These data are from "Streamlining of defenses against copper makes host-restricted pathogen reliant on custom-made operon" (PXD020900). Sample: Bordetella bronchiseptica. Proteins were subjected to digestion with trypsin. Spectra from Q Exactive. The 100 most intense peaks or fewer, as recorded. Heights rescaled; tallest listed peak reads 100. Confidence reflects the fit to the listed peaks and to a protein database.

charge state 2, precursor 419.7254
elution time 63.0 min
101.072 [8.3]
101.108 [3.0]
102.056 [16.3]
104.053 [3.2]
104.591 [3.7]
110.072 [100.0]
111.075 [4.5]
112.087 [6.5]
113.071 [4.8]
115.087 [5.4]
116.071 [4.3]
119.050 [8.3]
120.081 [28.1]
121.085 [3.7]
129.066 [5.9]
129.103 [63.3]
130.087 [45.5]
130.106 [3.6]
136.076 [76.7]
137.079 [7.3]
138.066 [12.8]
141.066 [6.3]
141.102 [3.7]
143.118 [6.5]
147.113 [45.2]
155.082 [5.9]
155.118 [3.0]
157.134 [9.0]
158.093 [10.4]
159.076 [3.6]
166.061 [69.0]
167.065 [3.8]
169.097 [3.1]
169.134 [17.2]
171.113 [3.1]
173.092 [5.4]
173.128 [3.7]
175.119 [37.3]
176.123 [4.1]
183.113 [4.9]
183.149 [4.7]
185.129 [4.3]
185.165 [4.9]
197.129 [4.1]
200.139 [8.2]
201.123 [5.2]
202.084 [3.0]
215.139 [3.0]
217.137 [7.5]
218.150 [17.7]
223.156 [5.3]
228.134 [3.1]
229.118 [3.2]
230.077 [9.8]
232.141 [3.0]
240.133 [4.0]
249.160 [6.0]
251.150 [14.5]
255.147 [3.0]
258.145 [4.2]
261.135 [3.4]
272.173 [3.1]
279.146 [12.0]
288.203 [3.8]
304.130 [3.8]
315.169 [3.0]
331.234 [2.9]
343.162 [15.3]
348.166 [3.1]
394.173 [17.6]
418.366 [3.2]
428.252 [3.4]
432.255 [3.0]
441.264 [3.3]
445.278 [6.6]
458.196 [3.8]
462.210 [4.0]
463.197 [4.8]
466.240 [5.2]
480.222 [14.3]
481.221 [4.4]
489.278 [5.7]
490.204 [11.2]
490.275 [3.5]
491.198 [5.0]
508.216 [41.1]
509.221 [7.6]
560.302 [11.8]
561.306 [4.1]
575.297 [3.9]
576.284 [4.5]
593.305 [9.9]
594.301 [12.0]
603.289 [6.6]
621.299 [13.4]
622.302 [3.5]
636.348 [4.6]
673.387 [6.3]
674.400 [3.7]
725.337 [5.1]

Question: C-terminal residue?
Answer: It is lysine (K).

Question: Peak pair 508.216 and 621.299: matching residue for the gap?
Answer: The gap amounts to 113.083; the matching residue is leucine or isoleucine (L/I) at residue mass 113.084.

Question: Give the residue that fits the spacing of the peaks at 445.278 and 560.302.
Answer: Spacing 115.024 -> aspartate (D), residue mass 115.027.

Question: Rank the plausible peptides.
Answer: (fo)-HLDNLAK [fairly confident]

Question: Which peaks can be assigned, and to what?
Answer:
147.113,y1
218.150,y2
331.234,y3
445.278,y4
560.302,y5
673.387,y6
166.061,b1
279.146,b2
394.173,b3
508.216,b4
621.299,b5
129.103,y1-H2O
130.087,y1-NH3
200.139,y2-H2O
201.123,y2-NH3
428.252,y4-NH3
261.135,b2-H2O
490.204,b4-H2O
603.289,b5-H2O
138.066,a1
251.150,a2
480.222,a4
593.305,a5
157.134,int(LA-CO)
185.129,int(LA)
202.084,int(DN-CO)
228.134,int(NL)
229.118,int(LD)
230.077,int(DN)
343.162,int(LDN)
101.108,Imm-K
110.072,Imm-H
111.075,Imm-H M+1
130.106,y1-H2O M+1
167.065,b1 M+1
509.221,b4 M+1
561.306,y5 M+1
622.302,b5 M+1

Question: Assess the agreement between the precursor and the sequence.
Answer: We calculate m/z 419.7245, so the error is +2.1 ppm.

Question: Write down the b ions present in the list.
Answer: b1, b2, b3, b4 and b5.